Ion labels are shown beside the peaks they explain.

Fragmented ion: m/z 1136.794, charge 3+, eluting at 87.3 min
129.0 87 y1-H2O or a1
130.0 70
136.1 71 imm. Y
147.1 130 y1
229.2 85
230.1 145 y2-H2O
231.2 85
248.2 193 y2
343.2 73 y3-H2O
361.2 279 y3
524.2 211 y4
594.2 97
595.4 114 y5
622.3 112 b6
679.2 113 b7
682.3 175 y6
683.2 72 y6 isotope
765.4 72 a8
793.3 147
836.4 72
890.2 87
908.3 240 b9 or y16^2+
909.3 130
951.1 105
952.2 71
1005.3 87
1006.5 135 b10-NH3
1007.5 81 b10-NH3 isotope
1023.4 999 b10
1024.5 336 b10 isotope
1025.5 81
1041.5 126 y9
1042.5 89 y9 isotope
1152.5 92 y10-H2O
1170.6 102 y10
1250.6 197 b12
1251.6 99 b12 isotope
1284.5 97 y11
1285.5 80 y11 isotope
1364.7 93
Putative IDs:
#1 RGSSSFGNDDINNNDDDDDANEDDESAYLTK | secure, 99%
Calculated monoisotopic mass: 3407.3418 Da | Backbone bonds with an ion: 13 of 30 | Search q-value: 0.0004 | From protein: SIT4-associating protein SAP155 (SAP155, P43612)

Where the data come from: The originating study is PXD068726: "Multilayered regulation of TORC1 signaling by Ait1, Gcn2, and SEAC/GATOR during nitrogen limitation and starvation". The sample was obtained from Saccharomyces cerevisiae. Proteins were proteolysed with trypsin. Run on Orbitrap Fusion Lumos. Fragment m/z values are accurate only to about 0.5.